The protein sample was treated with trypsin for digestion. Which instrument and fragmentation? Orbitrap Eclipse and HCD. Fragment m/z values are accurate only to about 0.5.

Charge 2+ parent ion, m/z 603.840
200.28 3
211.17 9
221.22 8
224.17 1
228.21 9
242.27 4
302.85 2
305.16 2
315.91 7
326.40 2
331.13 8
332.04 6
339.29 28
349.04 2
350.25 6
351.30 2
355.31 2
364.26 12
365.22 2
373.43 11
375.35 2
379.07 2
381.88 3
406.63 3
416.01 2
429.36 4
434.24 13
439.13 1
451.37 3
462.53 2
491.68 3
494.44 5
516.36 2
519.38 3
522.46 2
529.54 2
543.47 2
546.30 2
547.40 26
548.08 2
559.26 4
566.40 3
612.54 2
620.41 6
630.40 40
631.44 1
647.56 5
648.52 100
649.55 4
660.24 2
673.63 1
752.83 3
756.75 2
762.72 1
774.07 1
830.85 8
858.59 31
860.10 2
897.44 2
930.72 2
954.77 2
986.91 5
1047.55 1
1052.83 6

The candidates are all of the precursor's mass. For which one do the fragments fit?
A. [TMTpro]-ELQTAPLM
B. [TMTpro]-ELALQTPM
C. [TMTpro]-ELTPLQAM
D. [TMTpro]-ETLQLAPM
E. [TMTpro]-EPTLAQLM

Choose C, [TMTpro]-ELTPLQAM. Compare the matched b and y ions: 3 for A, 3 for B, 10 for C, 3 for D and 2 for E.

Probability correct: 99%
Annotation:
221.22  y2
331.13  y3-H2O
349.04  y3
434.24  b1
519.38  a2
547.40  b2
559.26  y5
620.41  a3
630.40  b3-H2O
631.44  b3-H2O 13C
648.52  b3
649.55  b3 13C
858.59  b5